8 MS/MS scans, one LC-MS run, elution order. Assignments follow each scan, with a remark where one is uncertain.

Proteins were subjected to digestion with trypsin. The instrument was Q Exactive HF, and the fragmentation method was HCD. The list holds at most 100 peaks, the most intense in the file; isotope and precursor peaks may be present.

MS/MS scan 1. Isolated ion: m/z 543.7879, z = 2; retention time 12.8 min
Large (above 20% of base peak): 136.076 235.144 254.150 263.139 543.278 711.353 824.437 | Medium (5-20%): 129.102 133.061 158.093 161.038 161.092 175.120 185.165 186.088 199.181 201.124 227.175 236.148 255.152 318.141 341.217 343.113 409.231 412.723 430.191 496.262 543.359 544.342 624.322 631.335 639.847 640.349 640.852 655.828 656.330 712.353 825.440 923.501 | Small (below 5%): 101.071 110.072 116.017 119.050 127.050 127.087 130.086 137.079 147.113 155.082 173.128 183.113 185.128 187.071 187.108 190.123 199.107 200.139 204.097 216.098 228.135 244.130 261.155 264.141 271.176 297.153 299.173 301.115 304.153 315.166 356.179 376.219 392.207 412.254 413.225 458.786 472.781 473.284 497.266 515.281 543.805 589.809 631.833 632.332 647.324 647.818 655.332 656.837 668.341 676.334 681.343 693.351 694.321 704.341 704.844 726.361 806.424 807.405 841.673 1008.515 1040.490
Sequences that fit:
- YVISQSPHR 0.99
Elemental formula: C48H75N15O14; Peptide ends: one end was not made by the enzyme; Order not shown by the fragments: P7-H8
Labelled peaks: 235.144 is a2 | 136.076 is Imm-Y | 824.437 is y7 | 711.353 is y6 | 263.139 is b2 | 825.440 is y7 isotope | 496.262 is y4 | 175.120 is y1 | 712.353 is y6 isotope | 409.231 is y3 | 412.723 is y7++ | 236.148 is a2 isotope | 624.322 is y5 | 158.093 is y1-NH3 | 201.124 is int. IS | 923.501 is y8 | 694.321 is y6-NH3 | 392.207 is y3-NH3 | 137.079 is Imm-Y isotope | 101.071 is Imm-Q | 173.128 is int. IS-CO | 110.072 is Imm-H | 264.141 is b2 isotope | 807.405 is y7-NH3 | 216.098 is int. SQ | 806.424 is y7-H2O | 183.113 is int. IS-H2O | 356.179 is y6++ | 497.266 is y4 isotope | 413.225 is y7++ isotope | 376.219 is b3 | 304.153 is y5-NH3++

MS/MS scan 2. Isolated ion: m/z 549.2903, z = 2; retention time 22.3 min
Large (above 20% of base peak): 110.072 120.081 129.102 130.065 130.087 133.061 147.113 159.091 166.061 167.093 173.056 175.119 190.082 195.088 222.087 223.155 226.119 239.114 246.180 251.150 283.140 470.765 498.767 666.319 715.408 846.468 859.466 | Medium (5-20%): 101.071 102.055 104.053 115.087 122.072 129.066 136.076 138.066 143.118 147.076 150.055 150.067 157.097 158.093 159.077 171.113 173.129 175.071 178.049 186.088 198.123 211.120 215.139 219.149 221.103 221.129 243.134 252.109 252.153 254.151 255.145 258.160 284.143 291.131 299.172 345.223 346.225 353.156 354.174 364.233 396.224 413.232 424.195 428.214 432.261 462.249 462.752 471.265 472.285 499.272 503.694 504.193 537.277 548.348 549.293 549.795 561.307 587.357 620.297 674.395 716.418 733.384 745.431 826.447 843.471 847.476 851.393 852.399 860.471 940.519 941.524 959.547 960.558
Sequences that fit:
- THNAIEWVK 0.99
Elemental formula: C50H76N14O14; Peptide ends: one end was not made by the enzyme; Order not shown by the fragments: none
Labelled peaks: 110.072 is Imm-H | 239.114 is b2 | 129.102 is y1-H2O | 147.113 is y1 | 159.091 is Imm-W | 130.087 is y1-NH3 | 859.466 is y7 | 666.319 is b6 | 498.767 is y8++ | 246.180 is y2 | 424.195 is b4 | 860.471 is y7 isotope | 549.293 is p++ | 211.120 is a2 | 432.261 is y3 | 428.214 is int. NAIE | 353.156 is b3 | 745.431 is y6 | 549.795 is p++ isotope | 299.172 is int. NAI | 561.307 is y4 | 499.272 is y8++ isotope | 852.399 is b7 | 537.277 is b5 | 102.055 is Imm-E | 221.103 is b2-H2O | 674.395 is y5

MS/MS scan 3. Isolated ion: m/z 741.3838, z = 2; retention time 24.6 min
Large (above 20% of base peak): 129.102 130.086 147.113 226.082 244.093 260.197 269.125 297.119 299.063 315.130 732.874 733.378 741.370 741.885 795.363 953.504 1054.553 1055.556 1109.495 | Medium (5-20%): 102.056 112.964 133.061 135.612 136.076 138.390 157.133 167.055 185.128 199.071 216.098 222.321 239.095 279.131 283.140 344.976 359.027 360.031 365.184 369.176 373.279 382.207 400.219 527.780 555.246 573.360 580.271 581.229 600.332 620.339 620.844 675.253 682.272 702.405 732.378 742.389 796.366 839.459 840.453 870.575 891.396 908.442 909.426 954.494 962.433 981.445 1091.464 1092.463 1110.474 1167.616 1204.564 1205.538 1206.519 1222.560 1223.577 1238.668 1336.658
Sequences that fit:
- ENAITNHEAELIK 0.99
Elemental formula: C63H104N18O23; Peptide ends: one end was not made by the enzyme; Order not shown by the fragments: E1-N2, A9-E10
Labelled peaks: 315.130 is b3 | 147.113 is y1 | 1054.553 is y9 | 244.093 is b2 | 129.102 is y1-H2O | 130.086 is y1-NH3 | 297.119 is b3-H2O | 226.082 is b2-H2O | 1055.556 is y9 isotope | 260.197 is y2 | 1109.495 is b10 | 733.378 is p-NH3++ isotope | 732.874 is p-NH3++ | 953.504 is y8 | 102.056 is a1 | 1222.560 is b11 | 527.780 is y9++ | 1091.464 is b10-H2O | 732.378 is p-H2O++ | 573.360 is y5 | 839.459 is y7 | 373.279 is y3 | 1204.564 is b11-H2O | 1205.538 is b11-NH3 | 216.098 is a2 | 891.396 is b8-H2O | 400.219 is int. NAIT | 157.133 is int. AI-CO | 1238.668 is y11 | 702.405 is y6 | 962.433 is b9-H2O | 1092.463 is b10-H2O isotope | 555.246 is b10++ | 185.128 is int. AI

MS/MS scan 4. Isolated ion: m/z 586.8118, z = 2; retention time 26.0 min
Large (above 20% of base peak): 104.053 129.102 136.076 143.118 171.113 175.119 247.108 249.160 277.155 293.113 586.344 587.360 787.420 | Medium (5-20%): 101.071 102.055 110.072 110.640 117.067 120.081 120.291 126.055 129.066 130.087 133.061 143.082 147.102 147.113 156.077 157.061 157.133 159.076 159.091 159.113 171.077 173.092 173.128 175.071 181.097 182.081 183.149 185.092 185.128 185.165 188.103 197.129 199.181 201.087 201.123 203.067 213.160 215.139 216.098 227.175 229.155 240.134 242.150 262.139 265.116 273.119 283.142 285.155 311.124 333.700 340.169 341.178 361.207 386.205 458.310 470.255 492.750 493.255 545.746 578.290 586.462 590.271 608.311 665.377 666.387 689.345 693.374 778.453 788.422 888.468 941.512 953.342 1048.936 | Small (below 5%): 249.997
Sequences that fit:
- GLNTPTDIVDK 0.85
Elemental formula: C50H85N13O19; Peptide ends: one end was not made by the enzyme; Order not shown by the fragments: G1-L2, P5-I8
Labelled peaks: 143.118 is a2 | 787.420 is y7 | 171.113 is b2 | 129.102 is y1-H2O | 147.113 is y1 | 262.139 is y2 | 130.087 is y1-NH3 | 788.422 is y7 isotope | 386.205 is b4 | 888.468 is y8 | 285.155 is b3 | 492.750 is y9-H2O++ | 361.207 is y3

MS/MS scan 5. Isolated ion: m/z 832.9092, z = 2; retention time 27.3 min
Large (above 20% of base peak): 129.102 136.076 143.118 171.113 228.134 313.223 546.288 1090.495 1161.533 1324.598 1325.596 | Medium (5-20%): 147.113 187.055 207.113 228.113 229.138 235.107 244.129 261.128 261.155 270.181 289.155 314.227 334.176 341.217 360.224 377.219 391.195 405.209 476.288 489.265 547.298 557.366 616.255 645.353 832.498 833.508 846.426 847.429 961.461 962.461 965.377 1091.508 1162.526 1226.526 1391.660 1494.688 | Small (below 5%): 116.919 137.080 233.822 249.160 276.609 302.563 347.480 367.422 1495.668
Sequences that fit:
- AVGIYAEDSQVGE(me)ANK 0.80
Labelled peaks: 228.134 is b3 | 143.118 is a2 | 1324.598 is y12 | 171.113 is b2 | 1161.533 is y11 | 313.223 is a4 | 136.076 is Imm-Y | 1325.596 is y12 isotope | 1090.495 is y10 | 129.102 is y1-H2O | 341.217 is b4 | 261.155 is y2 | 961.461 is y9 | 235.107 is int. YA | 846.426 is y8 | 334.176 is int. GIY | 1091.508 is y10 isotope | 207.113 is int. YA-CO | 847.429 is y8 isotope | 1494.688 is y14 | 962.461 is y9 isotope | 270.181 is int. VGI | 314.227 is a4 isotope | 244.129 is y2-NH3 | 229.138 is b3 isotope | 147.113 is y1 | 137.080 is Imm-Y isotope

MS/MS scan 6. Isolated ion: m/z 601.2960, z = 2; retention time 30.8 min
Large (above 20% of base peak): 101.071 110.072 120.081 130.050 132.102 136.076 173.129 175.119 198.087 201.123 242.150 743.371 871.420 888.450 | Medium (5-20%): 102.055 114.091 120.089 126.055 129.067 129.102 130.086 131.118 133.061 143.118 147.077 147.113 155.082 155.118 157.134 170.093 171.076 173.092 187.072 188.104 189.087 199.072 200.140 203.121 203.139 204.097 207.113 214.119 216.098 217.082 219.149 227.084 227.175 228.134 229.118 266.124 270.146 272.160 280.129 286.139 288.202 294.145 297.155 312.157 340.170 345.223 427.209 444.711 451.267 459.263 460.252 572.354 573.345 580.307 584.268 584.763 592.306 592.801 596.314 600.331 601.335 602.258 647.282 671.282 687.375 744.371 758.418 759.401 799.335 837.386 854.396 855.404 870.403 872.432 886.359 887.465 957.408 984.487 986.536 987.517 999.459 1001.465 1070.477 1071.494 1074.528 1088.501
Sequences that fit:
- LSFEEHQQAL 0.90
- ESLQYEYIR picked at isotope +1 0.05
The fragments do not clearly separate these candidates.
Elemental formula: C53H80N14O18; Peptide ends: one end was not made by the enzyme; Order not shown by the fragments: none
Labelled peaks (first sequence): 120.081 is Imm-F | 173.129 is a2 | 201.123 is b2 | 101.071 is Imm-Q | 132.102 is y1 | 110.072 is Imm-H | 102.055 is Imm-E | 854.396 is y7 | 203.139 is y2 | 1001.465 is y8 | 855.404 is y7 isotope | 1088.501 is y9 | 596.314 is y5 | 999.459 is b8 | 459.263 is y4 | 114.091 is y1-H2O | 1070.477 is b9

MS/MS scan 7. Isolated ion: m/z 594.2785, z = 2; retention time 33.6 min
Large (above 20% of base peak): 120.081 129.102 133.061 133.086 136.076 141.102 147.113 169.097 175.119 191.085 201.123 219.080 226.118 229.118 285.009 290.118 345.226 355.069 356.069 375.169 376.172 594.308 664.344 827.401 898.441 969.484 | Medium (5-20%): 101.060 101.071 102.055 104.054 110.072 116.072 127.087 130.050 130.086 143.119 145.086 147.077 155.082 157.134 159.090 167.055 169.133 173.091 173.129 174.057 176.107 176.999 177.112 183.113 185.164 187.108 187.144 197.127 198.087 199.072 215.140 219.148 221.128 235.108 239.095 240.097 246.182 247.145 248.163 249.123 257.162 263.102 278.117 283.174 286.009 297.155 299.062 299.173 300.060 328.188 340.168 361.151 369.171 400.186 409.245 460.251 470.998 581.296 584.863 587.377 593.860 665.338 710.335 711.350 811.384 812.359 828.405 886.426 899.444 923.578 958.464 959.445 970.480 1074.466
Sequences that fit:
- M(ox)AAAYGFDIGR 0.99
Elemental formula: C52H78N14O16S; Order not shown by the fragments: M1-A2, G6-F7, I9-G10
Labelled peaks: 120.081 is Imm-F | 219.080 is b2 | 191.085 is a2 | 827.401 is y7 | 136.076 is Imm-Y | 664.344 is y6 | 969.484 is y9 | 898.441 is y8 | 290.118 is b3 | 345.226 is y3 | 226.118 is b3-CH4SO | 175.119 is y1 | 155.082 is b2-CH4SO | 970.480 is y9 isotope | 899.444 is y8 isotope | 297.155 is b4-CH4SO | 828.405 is y7 isotope | 104.054 is Imm-M | 361.151 is b4 | 460.251 is y4

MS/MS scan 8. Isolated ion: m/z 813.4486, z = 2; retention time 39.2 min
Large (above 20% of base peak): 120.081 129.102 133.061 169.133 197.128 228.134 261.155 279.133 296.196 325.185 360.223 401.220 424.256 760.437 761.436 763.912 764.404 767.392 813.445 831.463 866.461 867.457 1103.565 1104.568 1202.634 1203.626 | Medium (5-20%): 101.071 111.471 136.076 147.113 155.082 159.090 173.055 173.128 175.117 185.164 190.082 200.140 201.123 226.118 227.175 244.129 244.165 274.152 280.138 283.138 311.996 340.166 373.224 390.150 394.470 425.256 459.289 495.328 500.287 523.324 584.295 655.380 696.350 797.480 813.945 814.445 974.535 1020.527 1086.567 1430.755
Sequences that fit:
- VPVQVEE(me)APGFVVNK 0.85
- VPVQVE(me)EAPGFVVNK 0.05
The peaks do not settle the modification site.
Elemental formula: C75H120N18O22; Order not shown by the fragments: P9-G10
Labelled peaks (first sequence): 197.128 is b2 | 325.185 is int. PVQ | 760.437 is y7 | 169.133 is a2 | 424.256 is b4 | 120.081 is Imm-F | 261.155 is y2 | 129.102 is y1-H2O | 360.223 is y3 | 228.134 is int. VQ | 813.445 is p++ | 1103.565 is y10 | 1104.568 is y10 isotope | 866.461 is b8 | 831.463 is y8 | 761.436 is y7 isotope | 763.912 is y14++ | 401.220 is int. PGFV | 1202.634 is y11 | 867.457 is b8 isotope | 296.196 is b3 | 813.945 is p++ isotope | 147.113 is y1 | 523.324 is b5 | 226.118 is int. APG | 814.445 is p++ 2nd isotope | 425.256 is b4 isotope | 101.071 is Imm-Q | 1020.527 is b10 | 495.328 is a5 | 500.287 is int. PGFVV | 459.289 is y4 | 200.140 is int. VQ-CO | 244.129 is y2-NH3 | 974.535 is y9 | 696.350 is int. PVQVEE(me) | 155.082 is int. PG